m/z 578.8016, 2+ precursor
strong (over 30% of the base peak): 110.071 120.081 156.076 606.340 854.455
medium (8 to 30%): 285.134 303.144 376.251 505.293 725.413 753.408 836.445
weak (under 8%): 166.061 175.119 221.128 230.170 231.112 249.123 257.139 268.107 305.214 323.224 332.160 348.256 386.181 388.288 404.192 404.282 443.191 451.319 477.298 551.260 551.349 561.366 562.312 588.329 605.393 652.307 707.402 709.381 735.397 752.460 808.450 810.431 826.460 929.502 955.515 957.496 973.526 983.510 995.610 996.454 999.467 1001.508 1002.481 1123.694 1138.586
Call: [+304.2071]-AETFTFH (0.99)
Explained intensity: 85% | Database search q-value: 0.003 | Neutral mass: 1155.589 Da | Residues the ladder does not order: none
Peak identities: H immonium at 110.071, F immonium at 120.081, y1+ at 156.076, internal-TF-CO at 221.128, internal-TF-H2O at 231.112, internal-TF at 249.123, y2-H2O+ at 285.134, y2+ at 303.144, intact tag at 305.214, a1+ at 348.256, b1+ at 376.251, y3-H2O+ at 386.181, y3+ at 404.192, a2+ at 477.298, b2+ at 505.293, y4+ at 551.260, b3-H2O+ at 588.329, b3+ at 606.340, y5+ at 652.307, a4+ at 725.413, b4-H2O+ at 735.397, b4+ at 753.408, a5+ at 826.460, b5-H2O+ at 836.445, b5+ at 854.455, b6-H2O+ at 983.510

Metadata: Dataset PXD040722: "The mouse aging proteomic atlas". Sample species: Mus musculus. Conditions of this sample: strain: C57BL/6J; genotype: wild type; mixed in run: ages 6, 15, 24 and 30 months. For digestion, trypsin was used. The peptides were measured on Orbitrap Fusion Lumos.